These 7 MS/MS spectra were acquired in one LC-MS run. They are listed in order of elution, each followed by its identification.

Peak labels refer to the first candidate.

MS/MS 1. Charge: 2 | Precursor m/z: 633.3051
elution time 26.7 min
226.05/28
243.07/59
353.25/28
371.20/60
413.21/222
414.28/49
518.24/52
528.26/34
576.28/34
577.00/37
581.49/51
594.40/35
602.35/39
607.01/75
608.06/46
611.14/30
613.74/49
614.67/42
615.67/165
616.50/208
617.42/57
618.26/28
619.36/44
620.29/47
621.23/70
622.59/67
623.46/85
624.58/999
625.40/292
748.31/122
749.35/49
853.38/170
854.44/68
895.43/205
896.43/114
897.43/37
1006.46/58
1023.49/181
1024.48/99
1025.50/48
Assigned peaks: y3 413.21 | y4 528.26 | y6 748.31 | y7 895.43 | y8 1023.49 | y9^2 576.28 | b2 243.07 | b3 371.20 | b4 518.24 | b7 853.38 | y8-NH3 1006.46 | b2-NH3 226.05 | b3-H2O 353.25 | prec-H2O^2 624.58 | y3+i 414.28 | y6+i 749.35 | b7+i 854.44 | y7+i 896.43 | y8+i 1024.48
Top candidate: NKQFGYDHTR
Certainty: 99%
Alternatives: none
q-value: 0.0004

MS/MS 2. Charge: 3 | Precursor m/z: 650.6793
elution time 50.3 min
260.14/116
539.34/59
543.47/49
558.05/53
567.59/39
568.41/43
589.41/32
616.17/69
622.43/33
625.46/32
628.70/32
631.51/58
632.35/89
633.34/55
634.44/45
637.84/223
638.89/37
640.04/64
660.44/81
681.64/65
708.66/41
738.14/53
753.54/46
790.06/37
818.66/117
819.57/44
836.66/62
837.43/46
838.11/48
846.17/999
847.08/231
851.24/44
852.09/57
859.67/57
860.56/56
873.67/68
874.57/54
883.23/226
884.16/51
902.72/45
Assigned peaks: y2 260.14 | y5 589.41 | y6 660.44 | y8 873.67 | y10^2 558.05 | y13^2 708.66 | y14^2 790.06 | y15^2 818.66 | y16^2 883.23 | b10^2 539.34 | b13^2 681.64 | b14^2 738.14 | b16^2 846.17 | b17^2 902.72 | b6-H2O 632.35
Top candidate: GKEGYDADKLNVALTDIK
Certainty: 99%
Alternatives: none
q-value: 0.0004

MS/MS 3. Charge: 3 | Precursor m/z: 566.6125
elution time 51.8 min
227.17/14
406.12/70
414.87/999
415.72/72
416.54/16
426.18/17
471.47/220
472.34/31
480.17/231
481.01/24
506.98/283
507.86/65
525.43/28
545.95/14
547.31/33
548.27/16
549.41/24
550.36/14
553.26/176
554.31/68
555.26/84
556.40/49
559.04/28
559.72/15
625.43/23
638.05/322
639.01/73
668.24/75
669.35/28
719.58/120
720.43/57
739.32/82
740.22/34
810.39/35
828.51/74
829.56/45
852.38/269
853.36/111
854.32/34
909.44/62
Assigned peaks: y7 828.51 | y7^2 414.87 | y8^2 471.47 | y9^2 506.98 | y11^2 638.05 | y12^2 719.58 | y12^3 480.17 | y10-H2O^2 555.26 | b4-H2O 553.26 | b5-H2O 668.24 | b6-H2O 739.32 | b7-H2O 852.38 | b4-H2O+i 554.31 | b5-H2O+i 669.35 | b6-H2O+i 740.22 | y7+i 829.56 | b7-H2O+i 853.36
Top candidate: EMYFDAIPERPTTK
Certainty: 90%
Alternatives: none
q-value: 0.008

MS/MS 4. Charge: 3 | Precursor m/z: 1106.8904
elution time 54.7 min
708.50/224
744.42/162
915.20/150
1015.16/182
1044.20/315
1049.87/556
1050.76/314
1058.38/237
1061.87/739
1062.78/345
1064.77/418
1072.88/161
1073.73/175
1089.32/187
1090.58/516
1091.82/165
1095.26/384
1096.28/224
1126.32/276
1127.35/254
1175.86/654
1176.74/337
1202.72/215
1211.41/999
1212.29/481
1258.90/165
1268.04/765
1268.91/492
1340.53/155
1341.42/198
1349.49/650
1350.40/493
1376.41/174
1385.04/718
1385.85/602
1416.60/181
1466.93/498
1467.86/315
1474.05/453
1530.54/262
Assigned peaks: y16^2 915.20 | y19^2 1061.87 | y20^2 1126.32 | y21^2 1175.86 | y22^2 1211.41 | y23^2 1268.04 | y24^2 1349.49 | y25^2 1385.04 | y28^3 1049.87 | b20^2 1072.88 | b29^3 1058.38 | y23-H2O^2 1258.90 | y12^2 or y19^3 708.50 | y24-H2O^2 or y24-NH3^2 1340.53 | y27^2 or y13 1530.54
Top candidate: TASQYAYLAVEGHVLNADKINEGQEKDLNK
Certainty: 90%
Alternatives: none
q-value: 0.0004

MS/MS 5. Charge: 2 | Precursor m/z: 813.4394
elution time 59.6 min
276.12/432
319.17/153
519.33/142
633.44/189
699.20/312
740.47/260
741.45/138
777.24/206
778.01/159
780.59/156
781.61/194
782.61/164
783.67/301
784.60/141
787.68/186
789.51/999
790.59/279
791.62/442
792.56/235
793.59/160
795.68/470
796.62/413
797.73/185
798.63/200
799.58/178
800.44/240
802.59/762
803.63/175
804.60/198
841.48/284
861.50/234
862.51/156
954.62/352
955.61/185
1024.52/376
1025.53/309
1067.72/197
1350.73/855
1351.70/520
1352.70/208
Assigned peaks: y2 276.12 | y6 740.47 | y7 841.48 | y8 954.62 | y9 1067.72 | y12^2 699.20 | b12 1350.73 | prec-H2O^2 804.60 | y6+i 741.45 | y8+i 955.61 | b12+i 1351.70
Top candidate: NDSELILTHVIDTR
Certainty: 90%
Alternatives: none
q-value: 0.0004

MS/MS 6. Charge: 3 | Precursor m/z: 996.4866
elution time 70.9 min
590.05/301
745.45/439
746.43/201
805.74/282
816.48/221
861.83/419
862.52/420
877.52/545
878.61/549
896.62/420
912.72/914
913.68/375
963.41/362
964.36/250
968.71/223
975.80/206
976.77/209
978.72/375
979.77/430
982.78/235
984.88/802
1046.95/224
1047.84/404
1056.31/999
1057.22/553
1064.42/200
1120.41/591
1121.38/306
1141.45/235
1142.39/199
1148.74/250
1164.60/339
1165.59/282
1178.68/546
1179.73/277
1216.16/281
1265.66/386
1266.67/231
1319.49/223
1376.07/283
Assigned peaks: y8 896.62 | y11 1178.68 | y11^2 590.05 | y15^2 805.74 | y17^2 912.72 | y20^2 1056.31 | y22^2 1141.45 | b8 877.52 | b11 1164.60 | b14-H2O^2 745.45 | b16^2 or y16^2 861.83 | b20^2 or y20-H2O^2 1046.95 | y12 or b12 1265.66 | b11+i 1165.59 | y11+i 1179.73
Top candidate: STQDQFGISTVTLENTSPNATIDYLSGK
Certainty: 90%
Alternatives: none
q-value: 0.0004

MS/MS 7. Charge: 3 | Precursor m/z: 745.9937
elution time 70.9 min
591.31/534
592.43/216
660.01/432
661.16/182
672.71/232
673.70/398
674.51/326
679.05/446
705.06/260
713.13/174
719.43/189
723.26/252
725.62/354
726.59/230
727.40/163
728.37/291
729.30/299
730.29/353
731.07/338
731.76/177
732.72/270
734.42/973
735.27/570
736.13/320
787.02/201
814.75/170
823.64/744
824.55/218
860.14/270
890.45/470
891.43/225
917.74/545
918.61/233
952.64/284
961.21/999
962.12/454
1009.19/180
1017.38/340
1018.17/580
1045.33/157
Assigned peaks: y6 591.31 | y7 719.43 | y9 890.45 | y13^2 705.06 | y15^2 860.14 | y16^2 917.74 | y17^2 961.21 | y18^2 1017.38 | b11^2 673.70 | b14^2 823.64 | b19^2 1045.33 | y6+i 592.43 | y9+i 891.43
Top candidate: SDLSDFYSHFFGNQGGNTDK
Certainty: 99%
Alternatives: none
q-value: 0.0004

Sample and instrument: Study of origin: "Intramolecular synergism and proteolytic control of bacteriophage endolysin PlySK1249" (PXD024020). Species in the dataset: Streptococcus agalactiae FSL S3-026 and Streptococcus dysgalactiae subsp. equisimilis SK1249. Cleaved with trypsin. Fragments were measured at unit resolution, so match them within 0.5 m/z.